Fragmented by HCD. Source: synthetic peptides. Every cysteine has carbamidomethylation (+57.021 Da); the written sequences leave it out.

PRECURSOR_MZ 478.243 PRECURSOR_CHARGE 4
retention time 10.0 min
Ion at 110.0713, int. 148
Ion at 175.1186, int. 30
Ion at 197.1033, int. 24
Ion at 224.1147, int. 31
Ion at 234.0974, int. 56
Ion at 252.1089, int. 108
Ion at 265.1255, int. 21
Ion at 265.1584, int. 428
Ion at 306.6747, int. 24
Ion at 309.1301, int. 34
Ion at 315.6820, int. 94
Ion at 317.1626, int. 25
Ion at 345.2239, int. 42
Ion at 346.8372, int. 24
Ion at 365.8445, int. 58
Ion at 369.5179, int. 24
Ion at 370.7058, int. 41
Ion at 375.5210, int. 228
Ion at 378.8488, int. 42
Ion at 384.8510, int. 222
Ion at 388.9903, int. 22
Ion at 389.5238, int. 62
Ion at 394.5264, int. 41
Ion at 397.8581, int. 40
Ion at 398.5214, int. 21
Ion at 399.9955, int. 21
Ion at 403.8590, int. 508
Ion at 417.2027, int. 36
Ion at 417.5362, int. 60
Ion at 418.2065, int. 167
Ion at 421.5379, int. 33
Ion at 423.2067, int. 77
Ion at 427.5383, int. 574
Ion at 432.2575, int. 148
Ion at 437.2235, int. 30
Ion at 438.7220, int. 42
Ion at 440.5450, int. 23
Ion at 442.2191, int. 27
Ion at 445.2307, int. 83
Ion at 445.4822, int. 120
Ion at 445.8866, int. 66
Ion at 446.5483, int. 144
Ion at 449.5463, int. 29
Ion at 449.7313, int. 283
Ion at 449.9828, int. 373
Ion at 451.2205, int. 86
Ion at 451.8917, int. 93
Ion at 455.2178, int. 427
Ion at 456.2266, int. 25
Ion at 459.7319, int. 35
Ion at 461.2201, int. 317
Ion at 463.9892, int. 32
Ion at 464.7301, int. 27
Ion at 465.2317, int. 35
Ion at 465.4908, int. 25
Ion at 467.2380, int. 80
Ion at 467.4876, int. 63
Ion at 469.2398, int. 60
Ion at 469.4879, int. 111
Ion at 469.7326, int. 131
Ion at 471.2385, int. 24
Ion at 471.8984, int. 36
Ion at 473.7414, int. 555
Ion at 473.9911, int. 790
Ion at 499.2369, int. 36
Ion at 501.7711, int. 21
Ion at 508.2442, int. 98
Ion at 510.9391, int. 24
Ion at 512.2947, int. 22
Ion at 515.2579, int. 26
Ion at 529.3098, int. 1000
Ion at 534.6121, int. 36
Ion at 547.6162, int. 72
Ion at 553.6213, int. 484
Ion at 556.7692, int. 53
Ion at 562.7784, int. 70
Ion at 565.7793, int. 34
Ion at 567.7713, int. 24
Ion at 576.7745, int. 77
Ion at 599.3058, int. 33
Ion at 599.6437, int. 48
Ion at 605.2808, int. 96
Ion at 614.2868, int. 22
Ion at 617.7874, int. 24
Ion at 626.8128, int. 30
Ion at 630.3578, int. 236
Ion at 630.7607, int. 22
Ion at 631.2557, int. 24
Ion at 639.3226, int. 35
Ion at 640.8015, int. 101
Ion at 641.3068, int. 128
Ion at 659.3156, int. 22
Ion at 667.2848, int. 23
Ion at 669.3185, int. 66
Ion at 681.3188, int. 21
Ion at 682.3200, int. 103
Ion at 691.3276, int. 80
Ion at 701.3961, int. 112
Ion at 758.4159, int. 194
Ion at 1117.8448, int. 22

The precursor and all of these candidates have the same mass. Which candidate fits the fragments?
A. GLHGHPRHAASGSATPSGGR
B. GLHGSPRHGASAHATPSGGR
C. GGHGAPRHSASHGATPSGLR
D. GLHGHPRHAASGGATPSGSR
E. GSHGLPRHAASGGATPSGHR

(C)
Ion types: b and y; matched: 2 for A, 1 for B, 27 for C, 2 for D and 3 for E.

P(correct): 0.99
Fragment assignments:
* 110.07 = imm. H
* 175.12 = y1
* 224.11 = a3
* 234.10 = b3-H2O
* 252.11 = b3
* 265.16 = y5++
* 306.67 = y6-H2O++
* 309.13 = b4
* 315.68 = y6++
* 317.16 = b7++
* 345.22 = y3
* 370.71 = y8-H2O++
* 384.85 = b12+++
* 403.86 = b13+++
* 427.54 = b14+++
* 432.26 = y4
* 449.73 = y18++++
* 449.98 = y18++++ isotope
* 461.22 = b15+++
* 463.99 = y19++++
* 464.73 = b10++
* 473.74 = prec-H2O++++
* 473.99 = prec-NH3++++
* 499.24 = b11-H2O++
* 508.24 = b11++
* 510.94 = y15+++
* 529.31 = y5
* 534.61 = y16+++
* 553.62 = y17+++
* 567.77 = b12-H2O++
* 576.77 = b12++
* 599.31 = y18+++
* 599.64 = y18+++ isotope
* 605.28 = b13++
* 630.36 = y6
* 639.32 = y13++
* 640.80 = b14++
* 641.31 = b14++ isotope
* 682.32 = b15-H2O++
* 691.33 = b15++
* 701.40 = y7
* 758.42 = y8